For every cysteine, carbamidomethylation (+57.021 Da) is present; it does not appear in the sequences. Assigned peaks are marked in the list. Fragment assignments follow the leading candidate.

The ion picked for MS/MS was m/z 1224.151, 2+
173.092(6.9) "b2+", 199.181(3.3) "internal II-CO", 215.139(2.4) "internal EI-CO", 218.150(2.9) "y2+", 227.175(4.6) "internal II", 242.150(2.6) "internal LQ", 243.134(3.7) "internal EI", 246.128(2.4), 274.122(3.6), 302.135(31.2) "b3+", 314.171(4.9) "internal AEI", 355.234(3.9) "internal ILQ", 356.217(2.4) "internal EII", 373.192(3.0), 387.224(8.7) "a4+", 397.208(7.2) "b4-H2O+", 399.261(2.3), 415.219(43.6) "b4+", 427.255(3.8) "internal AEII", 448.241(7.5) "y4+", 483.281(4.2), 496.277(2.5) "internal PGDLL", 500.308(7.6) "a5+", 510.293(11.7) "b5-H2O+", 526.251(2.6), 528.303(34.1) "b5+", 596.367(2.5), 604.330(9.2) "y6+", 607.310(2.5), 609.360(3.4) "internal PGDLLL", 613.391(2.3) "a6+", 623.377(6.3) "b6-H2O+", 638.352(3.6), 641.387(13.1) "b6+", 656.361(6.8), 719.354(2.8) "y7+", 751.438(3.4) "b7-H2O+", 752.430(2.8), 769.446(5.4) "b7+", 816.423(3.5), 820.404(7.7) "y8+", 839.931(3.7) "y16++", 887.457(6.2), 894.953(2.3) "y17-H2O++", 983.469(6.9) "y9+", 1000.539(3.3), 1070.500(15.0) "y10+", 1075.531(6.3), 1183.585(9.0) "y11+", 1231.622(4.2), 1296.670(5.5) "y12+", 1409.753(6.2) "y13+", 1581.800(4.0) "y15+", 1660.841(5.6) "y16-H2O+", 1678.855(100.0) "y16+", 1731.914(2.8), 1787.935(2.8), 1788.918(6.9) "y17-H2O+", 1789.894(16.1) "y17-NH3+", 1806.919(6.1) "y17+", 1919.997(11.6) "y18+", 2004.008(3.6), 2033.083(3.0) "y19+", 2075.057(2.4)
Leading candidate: TAEIILQPGDLLLSYTDGVTEAK [99%]
Chemical formula: C109H179N25O38 | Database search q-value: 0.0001 | Protein match: histidine kinase (slr1983, P74139) | Location: 524-546 | Organism: Synechocystis sp. | Neutral mass: 2446.287 Da | Stretches of unproven order: T1-A2, G9-D10, G18-V19, T20-E21, A22-K23

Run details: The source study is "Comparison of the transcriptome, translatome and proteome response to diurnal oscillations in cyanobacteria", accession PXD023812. The sample was sourced from Synechocystis sp. PCC 6803 substr. GT-I. Experimental condition: strain: PCC 6803 substrain GT-I; material: cells; medium: BG-11; setting: turbidostat photobioreactor, artificial day-night light regime, 7% CO2. The protease here was trypsin. Recorded with HCD fragmentation (instrument: Q Exactive HF).